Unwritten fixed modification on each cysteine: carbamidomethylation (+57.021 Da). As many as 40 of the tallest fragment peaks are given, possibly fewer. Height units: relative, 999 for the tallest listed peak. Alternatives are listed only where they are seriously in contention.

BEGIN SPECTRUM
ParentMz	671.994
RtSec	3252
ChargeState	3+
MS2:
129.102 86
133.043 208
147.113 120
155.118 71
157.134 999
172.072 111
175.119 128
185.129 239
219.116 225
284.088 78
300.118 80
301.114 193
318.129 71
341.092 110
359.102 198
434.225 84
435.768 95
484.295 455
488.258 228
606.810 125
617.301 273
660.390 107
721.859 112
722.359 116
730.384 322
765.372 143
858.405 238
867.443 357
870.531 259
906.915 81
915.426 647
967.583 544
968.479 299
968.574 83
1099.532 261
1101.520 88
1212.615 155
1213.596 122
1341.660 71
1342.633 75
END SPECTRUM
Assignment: AINGESTELMTHLEAQNR, confident
Formula: C82H136N26O31S | Calculated mass: 2012.9586 Da | Share of listed intensity explained: 53% | Backbone bonds with an ion: 12 of 17 | Source protein: PDZ and LIM domain protein 4 (PDLIM4, P50479) | Position in protein: 51-68 | Species: Homo sapiens | Neutral mass: 2012.960 Da
Fragment matches:
175.119: y1
488.258: y4
617.301: y5
730.384: y6
867.443: y7
434.225: y7++
1099.532: y9
1212.615: y10
606.810: y10++
1341.660: y11
721.859: y12++
765.372: y13++
858.405: y15++
185.129: b2
906.915: y16-NH3++
157.134: a2
172.072: internal NG
300.118: internal EST-H2O
301.114: internal NGE
318.129: internal EST
722.359: y12++ iso1

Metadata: Sample from Homo sapiens. Recorded for this sample: clinical group: histologically normal; time: adult; material: prostate; extract: basic reversed-phase peptide fractionation; method: basic reversed-phase fractionation, LTQ Orbitrap Elite; fraction: 06. Tandem mass spectra were obtained by HCD.